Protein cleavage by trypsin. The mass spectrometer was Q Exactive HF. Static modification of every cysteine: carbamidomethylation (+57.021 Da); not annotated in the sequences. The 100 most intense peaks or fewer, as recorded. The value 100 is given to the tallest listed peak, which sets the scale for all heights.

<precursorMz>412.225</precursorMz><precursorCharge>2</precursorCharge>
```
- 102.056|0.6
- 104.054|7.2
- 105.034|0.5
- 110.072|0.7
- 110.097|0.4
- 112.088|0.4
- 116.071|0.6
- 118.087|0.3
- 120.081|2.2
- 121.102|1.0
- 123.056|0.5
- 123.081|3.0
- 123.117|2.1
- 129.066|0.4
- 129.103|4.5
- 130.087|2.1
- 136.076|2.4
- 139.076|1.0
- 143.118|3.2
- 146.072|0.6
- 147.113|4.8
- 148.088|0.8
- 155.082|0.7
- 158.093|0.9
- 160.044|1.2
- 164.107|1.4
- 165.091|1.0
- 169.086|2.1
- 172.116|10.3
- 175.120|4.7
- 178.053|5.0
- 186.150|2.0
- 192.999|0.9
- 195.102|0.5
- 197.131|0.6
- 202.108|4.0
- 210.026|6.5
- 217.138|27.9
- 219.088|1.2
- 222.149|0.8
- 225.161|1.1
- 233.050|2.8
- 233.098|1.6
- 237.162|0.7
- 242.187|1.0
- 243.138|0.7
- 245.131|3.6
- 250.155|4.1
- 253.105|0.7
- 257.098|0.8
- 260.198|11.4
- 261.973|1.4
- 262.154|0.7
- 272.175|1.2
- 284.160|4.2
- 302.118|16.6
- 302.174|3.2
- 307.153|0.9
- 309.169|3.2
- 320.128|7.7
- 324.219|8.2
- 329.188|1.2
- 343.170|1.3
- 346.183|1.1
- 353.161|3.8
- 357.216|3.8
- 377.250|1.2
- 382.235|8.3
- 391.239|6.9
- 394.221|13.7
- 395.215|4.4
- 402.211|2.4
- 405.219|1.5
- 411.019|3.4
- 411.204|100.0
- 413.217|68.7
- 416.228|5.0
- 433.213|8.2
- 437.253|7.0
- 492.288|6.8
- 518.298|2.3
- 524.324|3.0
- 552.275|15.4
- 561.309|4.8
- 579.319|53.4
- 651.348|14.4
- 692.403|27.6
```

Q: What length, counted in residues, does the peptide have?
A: Its length is 7 residues.

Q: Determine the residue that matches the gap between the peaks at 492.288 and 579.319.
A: They sit 87.031 apart, and that matches serine (S) (residue mass 87.032).

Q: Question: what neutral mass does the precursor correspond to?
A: M = (m/z − 1.00728) × 2 = 822.435 Da.

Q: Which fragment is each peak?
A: 147.113 (y1); 260.198 (y2); 391.239 (y3); 492.288 (y4); 579.319 (y5); 692.403 (y6); 245.131 (b2); 433.213 (b4); 129.103 (y1-H2O); 130.087 (y1-NH3); 242.187 (y2-H2O); 561.309 (y5-H2O); 217.138 (a2); 405.219 (a4); 233.098 (int. TM); 284.160 (int. LST-H2O); 302.118 (int. STM-H2O); 302.174 (int. LST); 320.128 (int. STM); 346.183 (int. TML); 104.054 (imm M)

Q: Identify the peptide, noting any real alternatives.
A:
1. MLSTMLK | 99%

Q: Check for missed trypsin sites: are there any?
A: None were missed.

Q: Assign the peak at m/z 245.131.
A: You are looking at b2 at m/z 245.131, which corresponds to the first 2 residues (ML), charge 1+.

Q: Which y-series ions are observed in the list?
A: y1, y2, y3, y4, y5 and y6.